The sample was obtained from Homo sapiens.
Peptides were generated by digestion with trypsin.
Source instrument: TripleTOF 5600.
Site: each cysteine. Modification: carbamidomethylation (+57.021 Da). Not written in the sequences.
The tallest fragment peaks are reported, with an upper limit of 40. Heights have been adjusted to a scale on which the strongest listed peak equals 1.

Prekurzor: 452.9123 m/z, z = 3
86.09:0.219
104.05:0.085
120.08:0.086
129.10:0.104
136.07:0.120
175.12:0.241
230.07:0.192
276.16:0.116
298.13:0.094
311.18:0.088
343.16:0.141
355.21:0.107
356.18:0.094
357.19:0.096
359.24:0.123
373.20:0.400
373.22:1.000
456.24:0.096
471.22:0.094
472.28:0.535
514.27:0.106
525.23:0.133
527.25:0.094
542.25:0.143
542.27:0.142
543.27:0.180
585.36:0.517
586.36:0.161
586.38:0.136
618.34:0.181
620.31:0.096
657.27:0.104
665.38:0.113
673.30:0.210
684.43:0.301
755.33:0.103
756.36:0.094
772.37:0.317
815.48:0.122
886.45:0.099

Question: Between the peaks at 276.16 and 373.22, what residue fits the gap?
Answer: A difference of 97.06 is observed; it matches proline (P), residue mass 97.05.

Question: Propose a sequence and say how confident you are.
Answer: DNIQAMVIVPTR [0.99]

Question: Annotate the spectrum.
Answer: L/I immonium = 86.09 | M immonium = 104.05 | y1 = 175.12 | b2 = 230.07 | y2 = 276.16 | b3 = 343.16 | y3-H2O = 355.21 | y3 = 373.22 | b4 = 471.22 | y4 = 472.28 | b5-NH3 = 525.23 | b5 = 542.25 | y5 = 585.36 | b6 = 673.30 | y6 = 684.43 | b7-NH3 = 755.33 | b7 = 772.37 | y7 = 815.48

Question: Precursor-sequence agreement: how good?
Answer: Since the calculated m/z is 452.9150, the error works out to -5.9 ppm.

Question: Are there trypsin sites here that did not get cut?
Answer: No missed cleavages.